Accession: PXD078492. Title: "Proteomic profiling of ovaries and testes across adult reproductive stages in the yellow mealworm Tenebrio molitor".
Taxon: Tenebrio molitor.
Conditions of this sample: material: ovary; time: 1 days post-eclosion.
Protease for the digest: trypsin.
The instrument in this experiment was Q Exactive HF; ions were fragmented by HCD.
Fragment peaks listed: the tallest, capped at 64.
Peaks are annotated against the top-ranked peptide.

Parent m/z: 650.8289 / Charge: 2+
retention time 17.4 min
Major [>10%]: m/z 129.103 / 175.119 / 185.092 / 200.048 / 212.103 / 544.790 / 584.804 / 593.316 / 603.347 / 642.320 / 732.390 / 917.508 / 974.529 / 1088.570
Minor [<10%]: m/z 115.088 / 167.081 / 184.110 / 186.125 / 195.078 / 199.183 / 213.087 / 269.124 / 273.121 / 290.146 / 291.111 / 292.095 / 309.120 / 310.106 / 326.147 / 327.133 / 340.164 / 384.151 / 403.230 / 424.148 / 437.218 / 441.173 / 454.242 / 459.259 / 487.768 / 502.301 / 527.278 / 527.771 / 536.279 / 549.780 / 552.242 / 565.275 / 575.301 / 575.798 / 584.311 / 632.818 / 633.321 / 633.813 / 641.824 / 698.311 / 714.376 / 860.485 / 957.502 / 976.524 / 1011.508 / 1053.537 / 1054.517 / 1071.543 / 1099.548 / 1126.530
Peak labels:
- 593.32: y11²⁺
- 974.53: y9
- 175.12: y1
- 732.39: y6
- 584.80: y11-NH3²⁺
- 544.79: y10²⁺
- 603.35: y5
- 1088.57: y10
- 642.32: parent-NH3²⁺
- 917.51: y8
- 212.10: internal PN
- 185.09: a2
- 487.77: y9²⁺
- 584.31: y11-H2O²⁺
- 860.49: y7
- 403.23: y3
- 641.82: parent-H2O²⁺
- 213.09: b2
- 502.30: y4
- 1071.54: y10-NH3
- 309.12: b3-H2O
- 536.28: y10-NH3²⁺
- 290.15: y2
- 441.17: b5
- 1011.51: b10
- 384.15: b4
- 714.38: y6-H2O
- 269.12: internal PNG
- 310.11: b3-NH3
- 327.13: b3
- 424.15: b5-NH3
- 273.12: y2-NH3
- 195.08: b2-H2O
- 552.24: b6-NH3
- 698.31: b7
- 459.26: y8²⁺
- 1126.53: b11
- 184.11: internal PN-CO
- 186.13: internal GK
- 326.15: internal PNGG
- 454.24: internal PNGGK
- 957.50: y9-NH3
Likeliest peptide: DPNGGKETVIDR [confident, 99%]
Elemental formula: C53H89N17O21
Precursor error: +1.0 ppm
Explained intensity: 86%
Bond coverage: 11 of 11
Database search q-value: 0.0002
Source protein: Fatty acid-binding protein, muscle (GEV33_010106, A0A8J6HDJ3)
Residues: 100-111
Measured neutral mass: 1299.643 Da
Order taken from the database: none